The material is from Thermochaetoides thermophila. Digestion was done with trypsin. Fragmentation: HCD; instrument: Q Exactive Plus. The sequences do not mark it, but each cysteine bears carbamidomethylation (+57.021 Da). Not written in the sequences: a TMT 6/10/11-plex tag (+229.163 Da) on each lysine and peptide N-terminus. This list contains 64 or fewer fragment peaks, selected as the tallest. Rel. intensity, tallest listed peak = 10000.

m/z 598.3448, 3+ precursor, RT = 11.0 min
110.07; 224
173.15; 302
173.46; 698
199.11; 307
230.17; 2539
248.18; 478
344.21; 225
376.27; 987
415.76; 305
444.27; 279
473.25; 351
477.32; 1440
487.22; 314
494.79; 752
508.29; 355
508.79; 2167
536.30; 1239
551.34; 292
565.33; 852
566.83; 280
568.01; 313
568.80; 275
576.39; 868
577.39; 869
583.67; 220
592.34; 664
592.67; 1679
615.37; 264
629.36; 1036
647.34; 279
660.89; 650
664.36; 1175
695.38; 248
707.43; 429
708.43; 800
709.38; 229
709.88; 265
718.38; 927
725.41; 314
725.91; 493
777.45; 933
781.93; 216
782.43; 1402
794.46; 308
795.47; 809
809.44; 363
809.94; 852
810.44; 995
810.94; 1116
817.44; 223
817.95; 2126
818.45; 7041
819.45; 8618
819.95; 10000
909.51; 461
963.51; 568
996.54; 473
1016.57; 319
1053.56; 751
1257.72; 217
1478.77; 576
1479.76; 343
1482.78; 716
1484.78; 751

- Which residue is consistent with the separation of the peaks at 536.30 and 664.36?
  The spacing of 128.06 matches glutamine (Q), whose residue mass is 128.06.

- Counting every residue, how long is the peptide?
  A total of 9 residues.

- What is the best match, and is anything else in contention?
  NEKGEIQCK
ID confidence: 0.99

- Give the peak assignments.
  376.27: y1, 536.30: y2, 664.36: y3, 777.45: y4, 963.51: y6, 660.89: y7++, 725.41: y8++, 344.21: b1, 473.25: b2, 415.76: b3++, 444.27: b4++, 1016.57: b5, 508.79: b5++, 565.33: b6++, 1257.72: b7, 629.36: b7++, 709.38: b8++, 647.34: y3-NH3, 592.34: precursor-H2O+++, 592.67: precursor-NH3+++, 230.17: intact tag, 709.88: b8++ isotope, 725.91: y8++ isotope